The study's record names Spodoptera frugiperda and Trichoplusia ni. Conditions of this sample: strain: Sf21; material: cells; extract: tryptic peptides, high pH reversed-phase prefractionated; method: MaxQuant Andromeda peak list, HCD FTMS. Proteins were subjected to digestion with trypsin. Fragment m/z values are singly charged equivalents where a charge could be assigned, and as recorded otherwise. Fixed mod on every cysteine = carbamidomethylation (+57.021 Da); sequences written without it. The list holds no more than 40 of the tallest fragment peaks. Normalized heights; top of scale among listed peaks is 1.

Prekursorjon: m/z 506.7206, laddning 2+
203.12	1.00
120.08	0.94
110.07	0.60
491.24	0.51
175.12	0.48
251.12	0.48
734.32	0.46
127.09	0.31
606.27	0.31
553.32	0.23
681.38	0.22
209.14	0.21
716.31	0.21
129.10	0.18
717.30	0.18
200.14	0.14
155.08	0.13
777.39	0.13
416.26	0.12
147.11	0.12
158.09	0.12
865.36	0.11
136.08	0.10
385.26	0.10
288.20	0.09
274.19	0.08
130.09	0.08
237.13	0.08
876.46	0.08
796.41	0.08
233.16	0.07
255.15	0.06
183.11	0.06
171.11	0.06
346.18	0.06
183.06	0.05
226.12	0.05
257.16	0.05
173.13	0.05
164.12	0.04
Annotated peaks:
175.12 y1
274.19 y2
491.24 y4
606.27 y5
734.32 y6
865.36 y7
158.09 y1-NH3
257.16 y2-NH3
716.31 y6-H2O
717.30 y6-NH3
251.12 a2
120.08 imm(F)
Assignment: FMQDGCVR
Chance of being right: 0.99
Modified residues: only the fixed ones
Mass error: +0.0 ppm
Share of listed intensity explained: 47%
Cleavages seen: 6 of 7
Observed mass: 1011.427 Da
Residues the ladder does not order: G5-C6